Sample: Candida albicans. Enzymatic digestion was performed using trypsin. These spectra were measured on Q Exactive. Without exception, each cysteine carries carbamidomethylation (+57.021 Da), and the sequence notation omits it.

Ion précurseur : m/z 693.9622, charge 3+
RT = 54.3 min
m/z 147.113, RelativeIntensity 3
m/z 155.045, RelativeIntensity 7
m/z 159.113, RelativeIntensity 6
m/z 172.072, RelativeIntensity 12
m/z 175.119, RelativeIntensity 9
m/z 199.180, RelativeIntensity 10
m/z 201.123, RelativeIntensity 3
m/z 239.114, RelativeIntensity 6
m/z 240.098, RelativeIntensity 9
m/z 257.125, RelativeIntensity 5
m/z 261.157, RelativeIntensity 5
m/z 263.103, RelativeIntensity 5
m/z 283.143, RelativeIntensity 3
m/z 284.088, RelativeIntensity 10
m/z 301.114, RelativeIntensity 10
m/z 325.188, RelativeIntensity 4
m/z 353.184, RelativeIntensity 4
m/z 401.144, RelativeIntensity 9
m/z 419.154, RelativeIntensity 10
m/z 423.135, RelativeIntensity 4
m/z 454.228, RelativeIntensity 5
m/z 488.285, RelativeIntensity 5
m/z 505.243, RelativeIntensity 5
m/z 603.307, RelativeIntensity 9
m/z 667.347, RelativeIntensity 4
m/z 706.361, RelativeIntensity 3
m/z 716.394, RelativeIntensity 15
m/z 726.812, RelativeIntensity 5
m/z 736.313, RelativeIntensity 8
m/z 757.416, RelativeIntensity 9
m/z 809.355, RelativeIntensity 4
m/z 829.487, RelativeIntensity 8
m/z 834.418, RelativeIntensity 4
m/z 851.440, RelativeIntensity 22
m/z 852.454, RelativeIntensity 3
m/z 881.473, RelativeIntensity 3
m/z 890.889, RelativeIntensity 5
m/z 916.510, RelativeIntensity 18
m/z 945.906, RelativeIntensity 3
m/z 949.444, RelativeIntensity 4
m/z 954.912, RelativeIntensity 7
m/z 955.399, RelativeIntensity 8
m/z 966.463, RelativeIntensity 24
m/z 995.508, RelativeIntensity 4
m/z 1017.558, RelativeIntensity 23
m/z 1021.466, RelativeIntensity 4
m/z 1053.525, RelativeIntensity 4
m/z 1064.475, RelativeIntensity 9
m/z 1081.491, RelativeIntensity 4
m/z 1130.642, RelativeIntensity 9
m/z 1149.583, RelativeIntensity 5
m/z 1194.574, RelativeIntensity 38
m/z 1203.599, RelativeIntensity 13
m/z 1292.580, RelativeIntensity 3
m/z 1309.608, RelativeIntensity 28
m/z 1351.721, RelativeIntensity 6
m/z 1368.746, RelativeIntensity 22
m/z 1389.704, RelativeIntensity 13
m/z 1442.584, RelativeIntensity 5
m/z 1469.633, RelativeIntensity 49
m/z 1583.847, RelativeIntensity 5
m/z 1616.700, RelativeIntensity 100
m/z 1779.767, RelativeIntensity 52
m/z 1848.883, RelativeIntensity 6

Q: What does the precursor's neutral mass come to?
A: 2078.865 Da, obtained as 3 × (m/z − 1.00728).

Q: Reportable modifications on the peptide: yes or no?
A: No, nothing to report.

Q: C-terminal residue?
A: It is arginine (R).

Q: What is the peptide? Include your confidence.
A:
1. GNEYFCDIDDEYIRDR (firm)

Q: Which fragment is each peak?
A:
| m/z | ion |
|---|---|
| 1616.700 | y12 |
| 1779.767 | y13 |
| 1469.633 | y11 |
| 1194.574 | y9 |
| 1309.608 | y10 |
| 966.463 | y7 |
| 851.440 | y6 |
| 172.072 | b2 |
| 284.088 | b3-NH3 |
| 301.114 | b3 |
| 175.119 | y1 |
| 954.912 | y14^2+ |
| 155.045 | b2-NH3 |
| 726.812 | y11-NH3^2+ |
| 423.135 | int(FCD) |
| 834.418 | y6-NH3 |
| 949.444 | y7-NH3 |
| 1081.491 | y8 |
| 353.184 | y5-NH3^2+ |
| 1292.580 | y10-NH3 |
| 945.906 | y14-H2O^2+ |
Probable second peptide in the scan: QQITSIIDNLNK, charge 2, m/z 693.88; its peaks: y1 147.113, b2 257.125, y2 261.157, y4 488.285, y5 603.307, y6 716.394, y8 916.510, y9 1017.558, y10 1130.642